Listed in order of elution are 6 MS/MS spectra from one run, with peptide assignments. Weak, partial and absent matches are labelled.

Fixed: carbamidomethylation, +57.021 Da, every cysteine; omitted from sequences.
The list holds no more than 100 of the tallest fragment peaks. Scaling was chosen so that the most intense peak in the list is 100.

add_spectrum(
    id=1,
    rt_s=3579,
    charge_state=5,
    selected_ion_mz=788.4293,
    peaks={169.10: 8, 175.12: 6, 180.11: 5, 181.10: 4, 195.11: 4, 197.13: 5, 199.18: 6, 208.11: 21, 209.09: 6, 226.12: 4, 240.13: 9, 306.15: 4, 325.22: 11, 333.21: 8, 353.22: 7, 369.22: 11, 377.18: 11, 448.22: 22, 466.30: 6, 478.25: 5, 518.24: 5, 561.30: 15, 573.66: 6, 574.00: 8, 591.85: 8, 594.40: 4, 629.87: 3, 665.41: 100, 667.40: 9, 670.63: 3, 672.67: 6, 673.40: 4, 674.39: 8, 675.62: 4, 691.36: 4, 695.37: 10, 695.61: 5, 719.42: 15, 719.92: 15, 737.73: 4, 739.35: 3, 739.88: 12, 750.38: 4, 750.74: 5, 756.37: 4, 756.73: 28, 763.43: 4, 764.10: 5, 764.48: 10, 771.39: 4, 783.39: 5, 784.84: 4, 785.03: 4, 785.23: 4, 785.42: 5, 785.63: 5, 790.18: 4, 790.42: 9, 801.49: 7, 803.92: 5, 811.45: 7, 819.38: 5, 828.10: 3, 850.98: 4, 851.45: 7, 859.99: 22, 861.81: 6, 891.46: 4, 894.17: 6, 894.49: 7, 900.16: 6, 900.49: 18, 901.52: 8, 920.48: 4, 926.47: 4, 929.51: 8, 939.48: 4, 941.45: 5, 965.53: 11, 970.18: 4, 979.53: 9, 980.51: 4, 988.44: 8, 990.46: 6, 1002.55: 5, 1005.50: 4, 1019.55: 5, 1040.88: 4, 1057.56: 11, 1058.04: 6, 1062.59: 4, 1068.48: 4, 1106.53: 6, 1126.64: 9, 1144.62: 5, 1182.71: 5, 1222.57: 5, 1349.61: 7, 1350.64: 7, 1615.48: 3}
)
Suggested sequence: QPPAALIKPASSPPSQSAS[Phospho]PVKPPSPGTPALHVPAKPPR (40%) / QPPAALIKPASS[Phospho]PPSQSASPVKPPSPGTPALHVPAKPPR (25%) / QPPAALIKPASSPPSQS[Phospho]ASPVKPPSPGTPALHVPAKPPR (10%) / QPPAALIKPASSPPS[Phospho]QSASPVKPPSPGTPALHVPAKPPR (10%) / anything else (15%)
Precursor neutral mass: 3937.110 Da
Peak labels, taking the likeliest candidate: 175.12 y1+ | 369.22 y3+ | 665.41 y6+ | 333.21 y6++ | 764.48 y7+ | 901.52 y8+ | 1182.71 y11+ | 591.85 y11++ | 719.42 y14++ | 811.45 y16++ | 859.99 y17++ | 573.66 y17+++ | 926.47 y27+++ | 226.12 b2+ | 629.87 b13++ | 850.98 y17-H2O++ | 208.11 b2-H2O+ | 209.09 b2-NH3+ | 306.15 b3-NH3+ | 377.18 b4-NH3+ | 448.22 b5-NH3+ | 561.30 b6-NH3+ | 673.40 b7-H2O+ | 674.39 b7-NH3+ | 801.49 b8-H2O+ | 1144.62 b12-NH3+ | 784.84 precursor-H2O^5 | 785.03 precursor-NH3^5 | 169.10 int. PA | 195.11 int. PP | 197.13 int. PV | 240.13 int. PAA | 325.22 int. PVK | 353.22 int. PAAL | 466.30 int. PAALI | 594.40 int. PAALIK | 574.00 y17+++ isotope | 719.92 y14++ isotope | 785.23 precursor-NH3^5 isotope

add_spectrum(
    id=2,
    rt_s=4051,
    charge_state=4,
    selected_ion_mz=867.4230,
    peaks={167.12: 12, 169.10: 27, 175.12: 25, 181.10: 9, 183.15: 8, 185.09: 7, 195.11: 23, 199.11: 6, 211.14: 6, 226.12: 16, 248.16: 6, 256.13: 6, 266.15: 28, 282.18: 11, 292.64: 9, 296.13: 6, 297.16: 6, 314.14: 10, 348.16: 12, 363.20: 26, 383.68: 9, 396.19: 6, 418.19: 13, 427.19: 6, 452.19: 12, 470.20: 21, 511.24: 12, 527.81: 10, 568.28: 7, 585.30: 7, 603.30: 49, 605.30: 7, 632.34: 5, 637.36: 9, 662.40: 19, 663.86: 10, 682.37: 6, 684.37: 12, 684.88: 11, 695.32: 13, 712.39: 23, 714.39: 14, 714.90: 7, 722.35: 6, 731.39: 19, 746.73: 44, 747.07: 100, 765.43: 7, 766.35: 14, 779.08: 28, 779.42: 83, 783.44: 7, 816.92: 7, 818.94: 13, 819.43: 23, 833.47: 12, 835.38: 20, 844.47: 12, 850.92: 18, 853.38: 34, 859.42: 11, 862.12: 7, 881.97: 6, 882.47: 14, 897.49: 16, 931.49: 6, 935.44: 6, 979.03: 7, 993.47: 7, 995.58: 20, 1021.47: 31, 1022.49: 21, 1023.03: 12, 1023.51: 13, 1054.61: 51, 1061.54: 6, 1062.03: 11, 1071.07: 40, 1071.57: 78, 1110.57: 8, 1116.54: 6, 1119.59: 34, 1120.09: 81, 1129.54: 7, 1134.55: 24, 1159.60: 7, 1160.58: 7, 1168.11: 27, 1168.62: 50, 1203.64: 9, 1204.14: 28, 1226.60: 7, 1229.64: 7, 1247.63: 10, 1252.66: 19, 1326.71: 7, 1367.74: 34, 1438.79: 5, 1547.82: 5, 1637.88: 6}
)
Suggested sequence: HSGTSPQASPALLTEEGS[Phospho]PTAPTDPILKPEETK (95%)
Cleavages seen: 15 of 32
Protein: Serine/threonine-protein kinase LMTK2 (Lmtk2, Q3TYD6)
Protein positions: 780-812
Precursor neutral mass: 3465.663 Da
Peak labels: 248.16 y2+ | 603.30 y5+ | 731.39 y6+ | 844.47 y7+ | 1054.61 y9+ | 527.81 y9++ | 1367.74 y12+ | 684.37 y12++ | 1438.79 y13+ | 818.94 y15++ | 470.20 b5+ | 695.32 b7+ | 348.16 b7++ | 766.35 b8+ | 383.68 b8++ | 853.38 b9+ | 427.19 b9++ | 1021.47 b11+ | 511.24 b11++ | 1134.55 b12+ | 1247.63 b13+ | 1252.66 y11-H2O+ | 881.97 y17-H3PO4++ | 1061.54 y20-H3PO4++ | 452.19 b5-H2O+ | 835.38 b9-H2O+ | 418.19 b9-H2O++ | 1116.54 b12-H2O+ | 1229.64 b13-H2O+ | 256.13 int. ASP | 282.18 int. PAL | 296.13 int. PTD-H2O | 297.16 int. PQA | 314.14 int. PTD | 637.36 int. PTDPIL | 819.43 y15++ isotope

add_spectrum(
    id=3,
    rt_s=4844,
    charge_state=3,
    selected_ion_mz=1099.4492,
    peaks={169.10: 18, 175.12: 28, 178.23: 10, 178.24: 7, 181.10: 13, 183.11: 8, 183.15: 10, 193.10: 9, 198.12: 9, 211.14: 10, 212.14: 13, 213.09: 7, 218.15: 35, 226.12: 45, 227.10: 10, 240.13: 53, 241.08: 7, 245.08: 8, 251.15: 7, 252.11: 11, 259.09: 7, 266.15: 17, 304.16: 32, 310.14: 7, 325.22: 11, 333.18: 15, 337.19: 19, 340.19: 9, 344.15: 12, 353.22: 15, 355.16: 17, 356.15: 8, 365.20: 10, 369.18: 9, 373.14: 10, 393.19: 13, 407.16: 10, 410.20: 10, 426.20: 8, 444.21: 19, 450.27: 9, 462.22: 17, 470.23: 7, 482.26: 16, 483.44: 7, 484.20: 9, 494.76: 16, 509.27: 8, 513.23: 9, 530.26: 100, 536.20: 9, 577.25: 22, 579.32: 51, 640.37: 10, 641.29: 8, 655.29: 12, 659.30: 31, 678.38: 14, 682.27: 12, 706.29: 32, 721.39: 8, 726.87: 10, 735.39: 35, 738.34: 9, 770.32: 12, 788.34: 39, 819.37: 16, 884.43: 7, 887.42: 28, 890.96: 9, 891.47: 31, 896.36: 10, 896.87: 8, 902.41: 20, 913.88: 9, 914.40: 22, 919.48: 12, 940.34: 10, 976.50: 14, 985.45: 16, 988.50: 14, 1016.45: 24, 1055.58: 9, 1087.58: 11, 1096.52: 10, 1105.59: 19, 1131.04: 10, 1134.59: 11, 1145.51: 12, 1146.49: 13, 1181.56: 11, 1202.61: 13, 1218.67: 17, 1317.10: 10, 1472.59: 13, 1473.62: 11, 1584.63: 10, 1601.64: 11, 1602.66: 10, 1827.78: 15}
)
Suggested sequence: YQDEVFGGFVTEPQEES[Phospho]EEEVEEPEER (99%)
Cleavages seen: 10 of 26
Protein: Ras GTPase-activating protein-binding protein 1 (G3bp1, P97855)
Protein positions: 133-159
Precursor neutral mass: 3295.326 Da
Peak labels: 175.12 y1+ | 304.16 y2+ | 530.26 y4+ | 659.30 y5+ | 788.34 y6+ | 887.42 y7+ | 444.21 y7++ | 1016.45 y8+ | 1145.51 y9+ | 407.16 b3+ | 536.20 b4+ | 513.23 y4-NH3+ | 641.29 y5-H2O+ | 770.32 y6-H2O+ | 1472.59 y12-H3PO4+ | 1601.64 y13-H3PO4+ | 913.88 y15-H3PO4++ | 344.15 int. DEV | 355.16 int. EPQ | 373.14 int. QDE | 484.20 int. EPQE

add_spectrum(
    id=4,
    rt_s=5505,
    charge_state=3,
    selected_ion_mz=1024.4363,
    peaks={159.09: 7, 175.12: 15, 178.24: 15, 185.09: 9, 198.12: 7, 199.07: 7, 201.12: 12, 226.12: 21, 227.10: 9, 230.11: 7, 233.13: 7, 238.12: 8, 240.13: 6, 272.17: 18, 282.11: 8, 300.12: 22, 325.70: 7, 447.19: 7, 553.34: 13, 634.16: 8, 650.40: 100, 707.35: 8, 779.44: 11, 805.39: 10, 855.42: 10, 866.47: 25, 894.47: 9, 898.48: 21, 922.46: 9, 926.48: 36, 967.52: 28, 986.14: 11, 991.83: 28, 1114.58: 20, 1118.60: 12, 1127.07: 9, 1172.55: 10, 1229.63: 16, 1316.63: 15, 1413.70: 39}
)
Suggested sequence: KTS[Phospho]FDQDS[Phospho]DVDIFPSDFTSEPPALPR (40%) / KT[Phospho]SFDQDS[Phospho]DVDIFPSDFTSEPPALPR (25%) / KT[Phospho]S[Phospho]FDQDSDVDIFPSDFTSEPPALPR (25%)
Protein: DNA topoisomerase 2-beta (Top2b, Q64511)
Protein positions: 1561-1586
Precursor neutral mass: 3070.287 Da
Peak labels, taking the likeliest candidate: 175.12 y1+ | 272.17 y2+ | 553.34 y5+ | 650.40 y6+ | 325.70 y6++ | 779.44 y7+ | 866.47 y8+ | 967.52 y9+ | 1114.58 y10+ | 1229.63 y11+ | 1316.63 y12+ | 1413.70 y13+ | 707.35 y13++ | 185.09 int. PS | 227.10 int. EP | 282.11 int. PSD-H2O | 300.12 int. PSD | 447.19 int. FPSD

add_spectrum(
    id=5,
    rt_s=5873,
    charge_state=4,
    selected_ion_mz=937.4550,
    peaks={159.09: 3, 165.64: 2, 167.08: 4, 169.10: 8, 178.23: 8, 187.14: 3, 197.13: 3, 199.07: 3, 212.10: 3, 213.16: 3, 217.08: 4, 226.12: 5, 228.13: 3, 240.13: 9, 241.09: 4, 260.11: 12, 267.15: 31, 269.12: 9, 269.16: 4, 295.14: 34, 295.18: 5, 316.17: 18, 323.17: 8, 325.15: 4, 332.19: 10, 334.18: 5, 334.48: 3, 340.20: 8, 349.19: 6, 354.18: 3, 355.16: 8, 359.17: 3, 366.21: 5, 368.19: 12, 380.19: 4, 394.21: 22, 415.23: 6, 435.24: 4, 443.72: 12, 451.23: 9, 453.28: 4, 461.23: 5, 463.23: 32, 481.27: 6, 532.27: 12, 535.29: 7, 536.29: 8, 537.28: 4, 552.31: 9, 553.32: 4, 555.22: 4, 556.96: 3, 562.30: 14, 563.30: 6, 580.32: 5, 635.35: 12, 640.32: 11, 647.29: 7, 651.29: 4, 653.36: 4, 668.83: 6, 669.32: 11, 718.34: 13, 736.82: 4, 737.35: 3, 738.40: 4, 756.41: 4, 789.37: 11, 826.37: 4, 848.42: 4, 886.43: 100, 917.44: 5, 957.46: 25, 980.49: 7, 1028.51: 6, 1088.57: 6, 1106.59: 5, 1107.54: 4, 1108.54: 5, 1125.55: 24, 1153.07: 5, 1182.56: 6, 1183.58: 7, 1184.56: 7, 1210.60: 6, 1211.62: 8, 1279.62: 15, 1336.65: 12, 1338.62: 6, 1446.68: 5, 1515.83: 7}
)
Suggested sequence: FFVSVPGNVLATLNGSVLDS[Phospho]PSEGPGPAAPAADAEGQK (50%) / FFVSVPGNVLATLNGS[Phospho]VLDSPSEGPGPAAPAADAEGQK (20%) / FFVSVPGNVLAT[Phospho]LNGSVLDSPSEGPGPAAPAADAEGQK (15%) / anything else (15%)
Precursor neutral mass: 3745.791 Da
Peak labels, taking the likeliest candidate: 332.19 y3+ | 461.23 y4+ | 532.27 y5+ | 647.29 y6+ | 718.34 y7+ | 789.37 y8+ | 886.43 y9+ | 443.72 y9++ | 957.46 y10+ | 1028.51 y11+ | 1125.55 y12+ | 1182.56 y13+ | 1279.62 y14+ | 640.32 y14++ | 1336.65 y15+ | 668.83 y15++ | 295.14 b2+ | 394.21 b3+ | 580.32 b5+ | 848.42 b8+ | 1107.54 y12-H2O+ | 1108.54 y12-NH3+ | 463.23 b4-H2O+ | 562.30 b5-H2O+ | 267.15 a2+ | 366.21 a3+ | 169.10 int. PA | 197.13 int. VP | 199.07 int. SE-H2O | 212.10 int. GPG | 213.16 int. VL | 217.08 int. SE | 226.12 int. GPA | 228.13 int. LN | 240.13 int. PAA | 269.12 int. PGN | 316.17 int. FVS-H2O | 323.17 int. PGPA | 334.18 int. FVS | 355.16 int. PAAD | 368.19 int. VPGN | 552.31 int. PGNVLA

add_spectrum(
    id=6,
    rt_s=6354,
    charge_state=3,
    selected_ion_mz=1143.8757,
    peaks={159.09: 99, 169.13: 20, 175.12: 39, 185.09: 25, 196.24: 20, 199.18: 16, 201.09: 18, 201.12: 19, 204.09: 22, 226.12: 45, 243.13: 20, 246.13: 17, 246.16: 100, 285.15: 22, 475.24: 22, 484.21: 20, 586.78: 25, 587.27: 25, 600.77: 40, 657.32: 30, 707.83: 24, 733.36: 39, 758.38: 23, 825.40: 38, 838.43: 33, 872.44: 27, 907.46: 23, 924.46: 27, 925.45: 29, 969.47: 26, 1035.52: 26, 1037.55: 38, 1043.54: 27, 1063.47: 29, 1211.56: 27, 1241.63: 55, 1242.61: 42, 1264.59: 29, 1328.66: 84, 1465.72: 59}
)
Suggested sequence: LSWGTENLDNVALSSS[Phospho]PIHSGFLVSFMVDAR (35%) / LSWGTENLDNVALS[Phospho]SSPIHSGFLVSFMVDAR (20%) / LSWGT[Phospho]ENLDNVALSSSPIHSGFLVSFMVDAR (15%) / LSWGTENLDNVALSS[Phospho]SPIHSGFLVSFMVDAR (10%) / anything else (20%)
Precursor neutral mass: 3428.605 Da
Peak labels, taking the likeliest candidate: 175.12 y1+ | 246.16 y2+ | 825.40 y7+ | 924.46 y8+ | 1037.55 y9+ | 1241.63 y11+ | 1328.66 y12+ | 1465.72 y13+ | 733.36 y13++ | 838.43 y15++ | 201.12 b2+ | 1211.56 b11-H2O+ | 285.15 int. NVA | 159.09 immonium W

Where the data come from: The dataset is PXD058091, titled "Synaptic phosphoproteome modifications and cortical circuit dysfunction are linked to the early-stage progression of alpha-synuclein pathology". The sample is from Mus musculus. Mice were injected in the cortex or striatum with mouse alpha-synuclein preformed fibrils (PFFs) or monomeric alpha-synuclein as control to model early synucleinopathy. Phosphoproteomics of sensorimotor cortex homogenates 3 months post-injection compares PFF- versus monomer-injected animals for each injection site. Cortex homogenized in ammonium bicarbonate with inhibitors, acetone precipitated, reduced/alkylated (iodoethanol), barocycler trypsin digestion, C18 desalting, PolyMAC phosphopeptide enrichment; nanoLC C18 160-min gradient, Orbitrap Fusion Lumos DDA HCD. Sample details: strain: C57; material: sensorimotor cortex homogenate; treatment: monomeric alpha-synuclein (control); time: 3 months post-injection; extract: phosphopeptide enrichment (PolyMAC). The protein sample was treated with trypsin for digestion. Fragment spectra were generated by HCD and measured on Orbitrap Fusion Lumos.